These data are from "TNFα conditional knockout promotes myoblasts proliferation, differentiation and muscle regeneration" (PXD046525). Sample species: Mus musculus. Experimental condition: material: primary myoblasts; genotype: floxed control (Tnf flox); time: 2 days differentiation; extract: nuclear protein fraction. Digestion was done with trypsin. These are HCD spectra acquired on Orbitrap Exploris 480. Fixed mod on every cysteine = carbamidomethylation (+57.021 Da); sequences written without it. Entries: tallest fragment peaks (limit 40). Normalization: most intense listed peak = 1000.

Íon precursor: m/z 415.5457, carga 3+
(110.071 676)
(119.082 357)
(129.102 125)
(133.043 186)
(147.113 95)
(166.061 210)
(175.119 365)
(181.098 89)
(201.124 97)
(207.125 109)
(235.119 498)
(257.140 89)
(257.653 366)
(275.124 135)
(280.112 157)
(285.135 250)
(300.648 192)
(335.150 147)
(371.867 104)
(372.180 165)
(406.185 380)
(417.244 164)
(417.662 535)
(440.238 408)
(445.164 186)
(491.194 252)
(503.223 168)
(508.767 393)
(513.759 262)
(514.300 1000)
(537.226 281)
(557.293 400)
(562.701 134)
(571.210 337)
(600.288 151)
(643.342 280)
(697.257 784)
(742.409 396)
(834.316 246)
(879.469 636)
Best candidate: MPHHVEPLER (0.99)
PTMs: none | Monoisotopic mass: 1243.6132 Da | Matched intensity: 54% | Organism: Mus musculus | Precursor neutral mass: 1243.615 Da | Cleavage: one end was not made by the enzyme | Residues whose order the peaks leave open: L8-E9
Annotated peaks:
(110.071 676) (immonium H)
(119.082 357) (none)
(129.102 125) (none)
(133.043 186) (none)
(147.113 95) (none)
(166.061 210) (none)
(175.119 365) (y1+)
(181.098 89) (none)
(201.124 97) (none)
(207.125 109) (int PH-CO)
(235.119 498) (int PH)
(257.140 89) (none)
(257.653 366) (y4++)
(275.124 135) (int HH)
(280.112 157) (none)
(285.135 250) (none)
(300.648 192) (none)
(335.150 147) (none)
(371.867 104) (y9+++)
(372.180 165) (int PHH)
(406.185 380) (none)
(417.244 164) (y3+)
(417.662 535) (none)
(440.238 408) (y7++)
(445.164 186) (none)
(491.194 252) (none)
(503.223 168) (b4+)
(508.767 393) (y8++)
(513.759 262) (none)
(514.300 1000) (y4+)
(537.226 281) (none)
(557.293 400) (y9++)
(562.701 134) (none)
(571.210 337) (none)
(600.288 151) (int PHHVE)
(643.342 280) (y5+)
(697.257 784) (none)
(742.409 396) (y6+)
(834.316 246) (none)
(879.469 636) (y7+)